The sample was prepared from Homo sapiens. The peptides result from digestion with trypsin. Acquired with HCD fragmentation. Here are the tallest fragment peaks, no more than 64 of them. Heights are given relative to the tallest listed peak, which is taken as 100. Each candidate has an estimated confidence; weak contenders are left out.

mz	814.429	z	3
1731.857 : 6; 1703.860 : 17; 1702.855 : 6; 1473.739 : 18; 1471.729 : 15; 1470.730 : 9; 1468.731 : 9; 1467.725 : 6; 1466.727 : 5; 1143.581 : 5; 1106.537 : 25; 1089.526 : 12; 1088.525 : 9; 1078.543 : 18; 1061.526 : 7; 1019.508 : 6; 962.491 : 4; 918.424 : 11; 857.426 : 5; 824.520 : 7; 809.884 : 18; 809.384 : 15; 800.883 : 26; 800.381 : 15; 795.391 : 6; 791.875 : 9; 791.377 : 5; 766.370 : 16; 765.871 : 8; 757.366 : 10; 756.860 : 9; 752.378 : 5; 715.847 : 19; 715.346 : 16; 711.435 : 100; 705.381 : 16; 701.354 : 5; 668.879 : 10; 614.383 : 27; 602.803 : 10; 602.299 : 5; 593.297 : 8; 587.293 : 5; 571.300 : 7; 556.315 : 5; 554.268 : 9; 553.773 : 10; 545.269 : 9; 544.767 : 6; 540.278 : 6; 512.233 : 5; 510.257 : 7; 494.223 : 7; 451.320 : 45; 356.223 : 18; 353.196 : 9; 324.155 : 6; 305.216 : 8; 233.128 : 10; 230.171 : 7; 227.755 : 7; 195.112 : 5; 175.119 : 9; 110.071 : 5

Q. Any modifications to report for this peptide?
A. Yes, the following: a TMTpro tag on the N-terminus and a TMTpro tag on K16.

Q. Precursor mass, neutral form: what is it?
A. That works out to 2440.265 Da: (m/z − 1.00728) × 3.

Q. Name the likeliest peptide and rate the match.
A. (tmtpro)-REDQEGSPPETSLPYK(tmtpro) (0.99)

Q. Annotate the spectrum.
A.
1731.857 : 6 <?>; 1703.860 : 17 <?>; 1702.855 : 6 <?>; 1473.739 : 18 <?>; 1471.729 : 15 <?>; 1470.730 : 9 <?>; 1468.731 : 9 <?>; 1467.725 : 6 <?>; 1466.727 : 5 <?>; 1143.581 : 5 <?>; 1106.537 : 25 <b(7)+>; 1089.526 : 12 <b(7)-H2O+ M+1>; 1088.525 : 9 <b(7)-H2O+>; 1078.543 : 18 <a(7)+>; 1061.526 : 7 <?>; 1019.508 : 6 <b(6)+>; 962.491 : 4 <b(5)+>; 918.424 : 11 <?>; 857.426 : 5 <?>; 824.520 : 7 <y(4)+>; 809.884 : 18 <b(12)++ M+1>; 809.384 : 15 <b(12)++>; 800.883 : 26 <b(12)-H2O++ M+1>; 800.381 : 15 <b(12)-H2O++>; 795.391 : 6 <?>; 791.875 : 9 <?>; 791.377 : 5 <?>; 766.370 : 16 <?>; 765.871 : 8 <b(11)++>; 757.366 : 10 <b(11)-H2O++ M+1>; 756.860 : 9 <b(11)-H2O++>; 752.378 : 5 <?>; 715.847 : 19 <b(10)++ M+1>; 715.346 : 16 <b(10)++>; 711.435 : 100 <y(3)+>; 705.381 : 16 <b(3)+>; 701.354 : 5 <?>; 668.879 : 10 <?>; 614.383 : 27 <y(2)+>; 602.803 : 10 <?>; 602.299 : 5 <b(8)++>; 593.297 : 8 <b(8)-H2O++>; 587.293 : 5 <?>; 571.300 : 7 <?>; 556.315 : 5 <?>; 554.268 : 9 <?>; 553.773 : 10 <b(7)++>; 545.269 : 9 <?>; 544.767 : 6 <b(7)-H2O++>; 540.278 : 6 <?>; 512.233 : 5 <int. PPETS>; 510.257 : 7 <b(6)++>; 494.223 : 7 <?>; 451.320 : 45 <y(1)+>; 356.223 : 18 <y(3)++>; 353.196 : 9 <b(3)++>; 324.155 : 6 <int. PPE>; 305.216 : 8 <cleaved tag>; 233.128 : 10 <?>; 230.171 : 7 <?>; 227.755 : 7 <?>; 195.112 : 5 <int. PP>; 175.119 : 9 <?>; 110.071 : 5 <?>

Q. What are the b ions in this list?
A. b3, b5, b6, b7, b8, b10, b11 and b12.

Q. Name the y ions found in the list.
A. y1, y2, y3 and y4.

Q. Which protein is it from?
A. Myb-related protein B (MYBL2, P10244), residues 276 to 291.